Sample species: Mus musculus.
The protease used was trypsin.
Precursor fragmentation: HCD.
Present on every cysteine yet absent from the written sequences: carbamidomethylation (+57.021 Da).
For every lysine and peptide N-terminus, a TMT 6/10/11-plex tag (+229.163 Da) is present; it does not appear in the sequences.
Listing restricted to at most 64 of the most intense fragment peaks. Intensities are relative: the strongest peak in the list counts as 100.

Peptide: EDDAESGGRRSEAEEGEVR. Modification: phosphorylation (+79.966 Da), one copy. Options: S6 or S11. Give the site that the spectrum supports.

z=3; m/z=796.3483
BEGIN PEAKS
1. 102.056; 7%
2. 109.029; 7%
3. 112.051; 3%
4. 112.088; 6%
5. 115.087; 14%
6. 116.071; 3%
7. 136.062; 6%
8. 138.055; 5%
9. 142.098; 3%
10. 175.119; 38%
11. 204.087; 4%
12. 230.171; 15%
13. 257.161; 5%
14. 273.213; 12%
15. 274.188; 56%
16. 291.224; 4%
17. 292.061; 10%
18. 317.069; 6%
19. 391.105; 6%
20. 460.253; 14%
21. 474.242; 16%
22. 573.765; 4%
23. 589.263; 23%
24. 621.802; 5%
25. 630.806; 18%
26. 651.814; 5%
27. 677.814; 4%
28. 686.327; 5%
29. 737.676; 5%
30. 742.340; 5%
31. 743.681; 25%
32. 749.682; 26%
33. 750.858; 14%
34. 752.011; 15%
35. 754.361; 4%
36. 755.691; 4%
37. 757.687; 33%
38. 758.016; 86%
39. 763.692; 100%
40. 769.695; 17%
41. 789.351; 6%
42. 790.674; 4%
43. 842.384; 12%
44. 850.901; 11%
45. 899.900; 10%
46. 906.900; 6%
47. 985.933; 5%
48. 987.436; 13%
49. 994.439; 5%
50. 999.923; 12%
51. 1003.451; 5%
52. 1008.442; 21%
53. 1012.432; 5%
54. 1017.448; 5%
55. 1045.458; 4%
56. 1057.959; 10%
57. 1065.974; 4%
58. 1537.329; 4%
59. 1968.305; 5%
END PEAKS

Fits S11, not S6: b9++ at 573.765 and b10++ at 651.814. Modification site S11, peptide EDDAESGGRRS[+79.9663]EAEEGEVR.

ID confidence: 95%
Other contenders: EDDAES[+79.9663]GGRRSEAEEGEVR, 5%
Marked peaks for the leading candidate: [(102.056, "Imm-E"), (112.088, "Imm-R-NH3"), (175.119, "y1"), (230.171, "cleaved tag"), (257.161, "y2-NH3"), (274.188, "y2"), (460.253, "y4"), (474.242, "b2"), (573.765, "b9++"), (589.263, "b3"), (651.814, "b10++"), (686.327, "b11-H3PO4++"), (750.858, "b12-H3PO4++"), (763.692, "precursor-H3PO4+++"), (789.351, "b5"), (790.674, "precursor-NH3+++"), (850.901, "b14-H3PO4++"), (899.900, "y16++"), (987.436, "y9-H3PO4"), (1008.442, "b17-H3PO4++"), (1057.959, "b18-H3PO4++")]